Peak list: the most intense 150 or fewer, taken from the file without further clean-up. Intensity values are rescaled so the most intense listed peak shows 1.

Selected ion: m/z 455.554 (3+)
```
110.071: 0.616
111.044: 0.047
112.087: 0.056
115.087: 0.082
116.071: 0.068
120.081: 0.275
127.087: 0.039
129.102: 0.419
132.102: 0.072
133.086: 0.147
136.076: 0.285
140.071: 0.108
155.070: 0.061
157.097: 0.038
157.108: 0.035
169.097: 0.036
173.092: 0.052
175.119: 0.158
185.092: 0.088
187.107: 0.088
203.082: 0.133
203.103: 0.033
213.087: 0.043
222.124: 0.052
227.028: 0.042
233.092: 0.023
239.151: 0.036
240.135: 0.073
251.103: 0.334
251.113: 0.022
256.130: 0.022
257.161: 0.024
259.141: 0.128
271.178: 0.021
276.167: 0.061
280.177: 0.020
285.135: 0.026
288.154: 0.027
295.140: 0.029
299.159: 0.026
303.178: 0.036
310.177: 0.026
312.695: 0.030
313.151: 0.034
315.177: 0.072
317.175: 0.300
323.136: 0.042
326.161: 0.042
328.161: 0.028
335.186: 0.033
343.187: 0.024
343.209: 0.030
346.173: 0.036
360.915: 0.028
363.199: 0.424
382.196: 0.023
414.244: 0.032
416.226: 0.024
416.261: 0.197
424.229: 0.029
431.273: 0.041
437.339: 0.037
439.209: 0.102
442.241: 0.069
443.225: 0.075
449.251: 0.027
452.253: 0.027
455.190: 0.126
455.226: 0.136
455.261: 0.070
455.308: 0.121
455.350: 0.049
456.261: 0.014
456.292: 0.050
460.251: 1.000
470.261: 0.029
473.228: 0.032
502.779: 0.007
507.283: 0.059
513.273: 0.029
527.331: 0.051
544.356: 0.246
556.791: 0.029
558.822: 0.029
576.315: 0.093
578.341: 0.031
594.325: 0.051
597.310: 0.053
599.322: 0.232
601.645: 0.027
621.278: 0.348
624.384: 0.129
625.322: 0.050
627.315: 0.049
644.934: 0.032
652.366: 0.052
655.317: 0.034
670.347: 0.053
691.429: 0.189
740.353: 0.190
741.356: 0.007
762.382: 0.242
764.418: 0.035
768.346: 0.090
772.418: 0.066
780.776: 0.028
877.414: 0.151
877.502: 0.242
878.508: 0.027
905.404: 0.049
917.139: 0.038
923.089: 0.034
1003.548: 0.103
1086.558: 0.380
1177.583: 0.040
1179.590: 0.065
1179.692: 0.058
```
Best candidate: DYWRFHPSTR
Probability: 99%
Modified residues: none
Chemical formula: C63H85N19O16
Theoretical neutral mass: 1363.6422 Da
Source protein: Stromelysin-3 (MMP11, P24347)
Annotation: immonium H 110.071 | immonium R-NH3 112.087 | immonium F 120.081 | immonium Y 136.076 | PS-CO internal 157.097 | y1-H2O 157.108 | y1 175.119 | PS internal 185.092 | a2 251.103 | y2-NH3 259.141 | y2 276.167 | FH internal 285.135 | y5++ 299.159 | WR internal 343.187 | y3-NH3 346.173 | y3 363.199 | y4-H2O 442.241 | y4-NH3 443.225 | y4 460.251 | y5 597.310 | b4 621.278 | WRFH internal 627.315 | a5 740.353 | a5 M+1 741.356 | b5 768.346 | a6 877.414 | b6 905.404 | y8 1086.558
Another precursor seems to contribute: ETQKWFKQRL/3 at m/z 455.25, with y1 132.102 | y3 416.261 | y4 544.356 | y5 691.429 | y6 877.502

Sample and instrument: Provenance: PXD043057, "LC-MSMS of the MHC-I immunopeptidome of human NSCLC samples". The sample is from Homo sapiens. Conditions of this sample: material: lung tumor tissue; clinical group: non-small cell lung carcinoma; extract: MHC class I immunoprecipitation (W6/32), eluted peptides. Protease treatment was omitted before the peptides were measured. Which instrument? orbitrap.